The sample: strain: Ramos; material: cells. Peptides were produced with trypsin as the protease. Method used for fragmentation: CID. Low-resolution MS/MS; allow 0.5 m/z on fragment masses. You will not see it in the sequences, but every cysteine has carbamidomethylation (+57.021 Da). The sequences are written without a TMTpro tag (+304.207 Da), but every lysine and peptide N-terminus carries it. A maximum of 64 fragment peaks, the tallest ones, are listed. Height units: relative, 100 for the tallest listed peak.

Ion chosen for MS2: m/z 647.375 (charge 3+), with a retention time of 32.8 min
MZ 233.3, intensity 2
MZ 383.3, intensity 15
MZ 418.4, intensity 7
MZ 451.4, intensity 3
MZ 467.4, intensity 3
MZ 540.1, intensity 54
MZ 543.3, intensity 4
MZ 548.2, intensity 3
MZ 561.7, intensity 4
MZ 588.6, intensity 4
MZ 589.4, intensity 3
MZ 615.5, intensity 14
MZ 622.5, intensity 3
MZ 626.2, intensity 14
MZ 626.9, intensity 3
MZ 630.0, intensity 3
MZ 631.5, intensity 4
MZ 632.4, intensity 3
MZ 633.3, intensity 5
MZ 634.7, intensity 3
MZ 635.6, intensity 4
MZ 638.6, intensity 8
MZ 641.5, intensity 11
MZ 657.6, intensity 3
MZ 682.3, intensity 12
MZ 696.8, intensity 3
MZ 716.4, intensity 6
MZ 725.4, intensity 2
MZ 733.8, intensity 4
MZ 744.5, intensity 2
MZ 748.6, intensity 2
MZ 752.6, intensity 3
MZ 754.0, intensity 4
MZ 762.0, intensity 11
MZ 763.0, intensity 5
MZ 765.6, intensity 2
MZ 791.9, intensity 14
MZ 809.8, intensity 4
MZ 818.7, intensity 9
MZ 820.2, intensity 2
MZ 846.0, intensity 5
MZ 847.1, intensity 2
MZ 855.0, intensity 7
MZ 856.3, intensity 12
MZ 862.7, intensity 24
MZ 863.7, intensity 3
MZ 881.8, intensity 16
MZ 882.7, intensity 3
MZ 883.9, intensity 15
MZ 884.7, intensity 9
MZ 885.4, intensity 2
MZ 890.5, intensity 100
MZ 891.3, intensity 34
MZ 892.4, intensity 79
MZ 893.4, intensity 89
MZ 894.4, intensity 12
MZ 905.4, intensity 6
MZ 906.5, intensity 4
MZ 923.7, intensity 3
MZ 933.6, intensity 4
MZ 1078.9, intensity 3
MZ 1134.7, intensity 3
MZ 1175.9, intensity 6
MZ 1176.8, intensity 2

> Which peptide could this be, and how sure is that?
LGNSADALESAKR - 0.99

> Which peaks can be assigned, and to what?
{"y4^2+": 383.3, "b1": 418.4, "b7^2+": 467.4, "y7^2+": 540.1, "precursor-H2O^3+": 641.5, "y11^2+": 733.8, "y4-NH3": 748.6, "y12^2+": 762.0, "y4": 765.6, "b6": 862.7, "b6 isotope": 863.7, "b12^2+": 883.9, "b7": 933.6, "y7": 1078.9}

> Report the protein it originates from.
Peroxisomal membrane protein 11B (PEX11B, O96011), residues 61 to 73.

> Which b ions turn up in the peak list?
b1, b6, b7 and b12.

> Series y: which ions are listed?
y4, y7, y11 and y12.